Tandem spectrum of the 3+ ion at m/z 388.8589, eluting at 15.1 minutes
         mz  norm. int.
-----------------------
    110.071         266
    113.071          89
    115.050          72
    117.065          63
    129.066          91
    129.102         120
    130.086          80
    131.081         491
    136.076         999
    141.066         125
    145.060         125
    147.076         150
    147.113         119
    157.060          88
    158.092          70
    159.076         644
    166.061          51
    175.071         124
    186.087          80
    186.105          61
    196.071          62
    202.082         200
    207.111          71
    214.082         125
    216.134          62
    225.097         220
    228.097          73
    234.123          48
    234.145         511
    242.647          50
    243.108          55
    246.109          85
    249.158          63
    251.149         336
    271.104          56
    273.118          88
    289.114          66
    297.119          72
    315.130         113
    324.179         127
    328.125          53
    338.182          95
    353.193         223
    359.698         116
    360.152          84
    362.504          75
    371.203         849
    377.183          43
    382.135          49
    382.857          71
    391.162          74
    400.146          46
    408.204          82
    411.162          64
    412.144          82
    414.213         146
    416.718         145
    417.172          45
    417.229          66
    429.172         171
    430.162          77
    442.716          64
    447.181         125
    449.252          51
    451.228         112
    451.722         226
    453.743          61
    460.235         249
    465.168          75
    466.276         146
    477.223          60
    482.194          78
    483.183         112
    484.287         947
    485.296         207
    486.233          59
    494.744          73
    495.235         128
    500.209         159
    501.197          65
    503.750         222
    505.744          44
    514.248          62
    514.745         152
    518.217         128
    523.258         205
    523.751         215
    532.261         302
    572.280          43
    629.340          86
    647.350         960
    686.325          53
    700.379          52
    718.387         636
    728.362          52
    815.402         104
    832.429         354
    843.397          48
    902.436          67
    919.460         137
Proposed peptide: TGSSNAYLHSK
Match probability: 99%
PTMs: none; Precursor mass error: -1.9 ppm; Matched intensity: 83%; Precursor neutral mass: 1163.555 Da; Order taken from the database: none
Labelled peaks: 110.071: immonium H, 117.065: int(GS-CO), 129.102: y1-H2O, 130.086: y1-NH3, 131.081: a2, 136.076: immonium Y, 141.066: b2-H2O, 145.060: int(GS), 147.076: int(SS-CO), 147.113: y1, 157.060: int(SS-H2O), 158.092: int(NA-CO), 159.076: b2, 175.071: int(SS), 186.087: int(NA), 186.105: y3(2+), 202.082: int(SN), 216.134: y2-H2O, 225.097: int(HS), 228.097: b3-H2O, 234.145: y2, 242.647: y4(2+), 246.109: b3, 251.149: int(LH), 271.104: int(SSN-H2O), 273.118: int(SNA), 289.114: int(SSN), 315.130: b4-H2O, 324.179: y5(2+), 338.182: int(LHS), 353.193: y3-H2O, 359.698: y6(2+), 360.152: int(SSNA), 371.203: y3, 382.857: prec-H2O(3+), 408.204: y7-NH3(2+), 414.213: int(YLH), 416.718: y7(2+), 429.172: b5-H2O, 447.181: b5, 451.228: y8-H2O(2+), 451.722: y8-NH3(2+), 460.235: y8(2+), 466.276: y4-H2O, 484.287: y4, 494.744: y9-H2O(2+), 495.235: y9-NH3(2+), 500.209: b6-H2O, 501.197: b6-NH3, 503.750: y9(2+), 518.217: b6, 523.258: y10-H2O(2+), 523.751: y10-NH3(2+), 532.261: y10(2+), 629.340: y5-H2O, 647.350: y5, 700.379: y6-H2O, 718.387: y6, 815.402: y7-NH3, 832.429: y7, 902.436: y8-NH3, 919.460: y8

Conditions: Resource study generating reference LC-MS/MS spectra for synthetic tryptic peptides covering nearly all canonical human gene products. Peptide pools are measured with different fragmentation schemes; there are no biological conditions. Recorded for this sample: run type: standard. The peptide ions were fragmented by HCD. The sample consists of synthetic peptides.